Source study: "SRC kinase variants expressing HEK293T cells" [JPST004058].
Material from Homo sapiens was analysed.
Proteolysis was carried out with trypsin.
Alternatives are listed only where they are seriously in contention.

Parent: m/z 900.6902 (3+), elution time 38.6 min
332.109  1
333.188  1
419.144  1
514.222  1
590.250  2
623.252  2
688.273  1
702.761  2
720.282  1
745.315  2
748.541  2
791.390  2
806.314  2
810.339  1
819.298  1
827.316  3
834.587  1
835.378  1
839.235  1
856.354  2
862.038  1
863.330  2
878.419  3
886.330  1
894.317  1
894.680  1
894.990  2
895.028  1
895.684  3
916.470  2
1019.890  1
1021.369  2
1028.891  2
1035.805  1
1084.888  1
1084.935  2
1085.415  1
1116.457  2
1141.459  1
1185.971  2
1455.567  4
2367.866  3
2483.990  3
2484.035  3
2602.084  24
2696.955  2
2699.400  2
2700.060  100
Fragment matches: 332.109 b3+, 333.188 y2+, 419.144 b4+, 514.222 b5-H2O+, 623.252 y10++, 791.390 y6+, 827.316 b14-H3PO4++, 878.419 y7+, 894.680 p-H2O+++, 895.028 p-NH3+++, 1019.890 y16-NH3++, 1084.935 y17++, 1116.457 y9+, 1141.459 y18++, 1455.567 b12+, 2367.866 b20+, 2483.990 y20+, 2700.060 p+
Plausible peptides:
* SEDSLLRNS[Phospho]DEEES[Phospho]ASESELWK: high
Modified residues: phosphorylation on S9 and phosphorylation on S14
Calculated mass: 2699.0525 Da
Precursor mass error: -1.4 ppm
Backbone bonds with an ion: 9 of 21
Source protein: Protein FRA10AC1 (FRA10AC1, Q70Z53)
Neutral mass: 2699.049 Da